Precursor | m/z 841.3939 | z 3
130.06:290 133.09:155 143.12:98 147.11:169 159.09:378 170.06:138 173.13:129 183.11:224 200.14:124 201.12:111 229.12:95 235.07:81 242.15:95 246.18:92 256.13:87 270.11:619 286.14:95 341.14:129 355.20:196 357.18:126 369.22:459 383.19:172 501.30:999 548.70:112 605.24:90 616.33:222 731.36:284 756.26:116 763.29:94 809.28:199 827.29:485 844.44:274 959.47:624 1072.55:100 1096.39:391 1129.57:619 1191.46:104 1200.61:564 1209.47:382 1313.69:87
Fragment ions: 147.11 = y1 +K; 246.18 = y2 +V; 501.30 = y5 +PSA; 616.33 = y6 +D; 731.36 = y7 +D; 844.44 = y8 +L; 959.47 = y9 +D; 1072.55 = y10 +L; 1129.57 = y11 +G; 1200.61 = y12 +A; 1313.69 = y13 +I; 235.07 = b2 +M[+15.9949]S; 756.26 = b7; 827.29 = b8 +A; 1096.39 = b11 +PGD; 1209.47 = b12 +L; 242.15 = y5-H2O^2+; 357.18 = y7-H2O^2+; 763.29 = b8-CH4SO; 809.28 = b8-H2O; 1191.46 = b12-H2O; 201.12 = int DL-CO; 229.12 = int DL; 256.13 = int PSA; 270.11 = int PGD; 286.14 = int GDL; 341.14 = int APGD; 355.20 = int PSAV; 383.19 = int PGDL
Match: M[+15.9949]SEGSTM[+15.9949]APGDLIAGLDLDDPSAVK [almost certain]
Theoretical neutral mass: 2521.1564 Da | Precursor error: +1.4 ppm | Intensity explained: 78% | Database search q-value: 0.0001 | From protein: Uncharacterized protein (AXG93_399s1250, A0A176WL04) | Order taken from the database: M1-S2, E3-M7, P9-D11, P21-A23

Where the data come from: The sample was sourced from Marchantia polymorpha. Digestion protease: trypsin. Recorded with HCD fragmentation (instrument: Orbitrap Exploris 480).